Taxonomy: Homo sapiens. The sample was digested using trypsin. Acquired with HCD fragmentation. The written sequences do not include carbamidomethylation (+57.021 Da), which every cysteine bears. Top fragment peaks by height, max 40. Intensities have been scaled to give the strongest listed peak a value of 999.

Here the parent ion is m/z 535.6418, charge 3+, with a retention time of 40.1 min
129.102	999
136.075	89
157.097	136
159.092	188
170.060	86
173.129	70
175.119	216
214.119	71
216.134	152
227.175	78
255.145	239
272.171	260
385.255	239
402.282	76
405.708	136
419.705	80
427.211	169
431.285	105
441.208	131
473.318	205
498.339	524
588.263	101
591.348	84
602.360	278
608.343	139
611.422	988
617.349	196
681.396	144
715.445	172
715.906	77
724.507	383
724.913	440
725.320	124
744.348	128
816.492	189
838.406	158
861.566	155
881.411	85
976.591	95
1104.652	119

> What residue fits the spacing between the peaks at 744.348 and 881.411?
The residue matching the gap of 137.063 is histidine (H), residue mass 137.059.

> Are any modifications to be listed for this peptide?
Modified: yes (carbamylation on the N-terminus).

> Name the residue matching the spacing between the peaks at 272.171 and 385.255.
A residue mass of 113.084, that of leucine or isoleucine (L/I), matches the observed gap of 113.084.

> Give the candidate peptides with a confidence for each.
1. [Carbamyl]-ISKEQDHIIIIPR [99%]

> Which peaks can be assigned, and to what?
175.12: y1 | 272.17: y2 | 385.26: y3 | 498.34: y4 | 611.42: y5 | 724.51: y6 | 861.57: y7 | 431.29: y7^2 | 976.59: y8 | 1104.65: y9 | 617.35: y10^2 | 681.40: y11^2 | 724.91: y12^2 | 157.10: b1 | 744.35: b6 | 881.41: b7 | 441.21: b7^2 | 715.91: b12^2 | 255.15: y2-17 | 608.34: y10-18^2 | 129.10: a1 | 216.13: a2 | 227.18: internal-II

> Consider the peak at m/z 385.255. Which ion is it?
Ion y3 is the peak at m/z 385.255: the last 3 residues (IPR), charge 1+.

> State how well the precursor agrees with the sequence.
Computed m/z 535.6421, giving -0.6 ppm error.

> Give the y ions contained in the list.
y1, y2, y3, y4, y5, y6, y7, y8, y9, y10, y11 and y12.

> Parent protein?
Gamma-adducin (ADD3, Q9UEY8), residues 165 to 177.